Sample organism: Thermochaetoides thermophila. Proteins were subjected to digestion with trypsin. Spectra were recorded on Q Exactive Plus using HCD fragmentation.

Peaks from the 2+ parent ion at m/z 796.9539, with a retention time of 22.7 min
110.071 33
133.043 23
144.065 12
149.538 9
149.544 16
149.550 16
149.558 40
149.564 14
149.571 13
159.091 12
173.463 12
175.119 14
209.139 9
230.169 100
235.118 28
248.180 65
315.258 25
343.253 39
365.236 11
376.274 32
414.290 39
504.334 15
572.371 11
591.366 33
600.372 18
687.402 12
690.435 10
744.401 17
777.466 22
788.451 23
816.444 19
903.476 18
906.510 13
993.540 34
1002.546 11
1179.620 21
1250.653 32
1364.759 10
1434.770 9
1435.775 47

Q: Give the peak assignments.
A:
mz,ion
376.274,y1 +K[TMT6plex]
504.334,y2 +Q
591.366,y3 +S
690.435,y4 +V
777.466,y5 +S
906.510,y6 +E
993.540,y7 +S
1179.620,y8 +W
1250.653,y9 +A
343.253,b1 +[TMT6plex]-L
414.290,b2 +A
600.372,b3 +W
687.402,b4 +S
816.444,b5 +E
903.476,b6 +S
1002.546,b7 +V
315.258,a1
572.371,a3
788.451,a5
159.091,imm. W
230.169,intact tag

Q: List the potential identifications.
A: [TMT6plex]-LAWSESVSQK[TMT6plex]
Posterior probability: 99%

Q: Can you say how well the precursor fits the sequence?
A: From the calculated m/z, 796.9561, an error of -2.7 ppm follows.

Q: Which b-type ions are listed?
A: b1, b2, b3, b4, b5, b6 and b7.

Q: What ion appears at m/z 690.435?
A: For m/z 690.435, the assignment is y4: the last 4 residues (VSQK), charge 1+.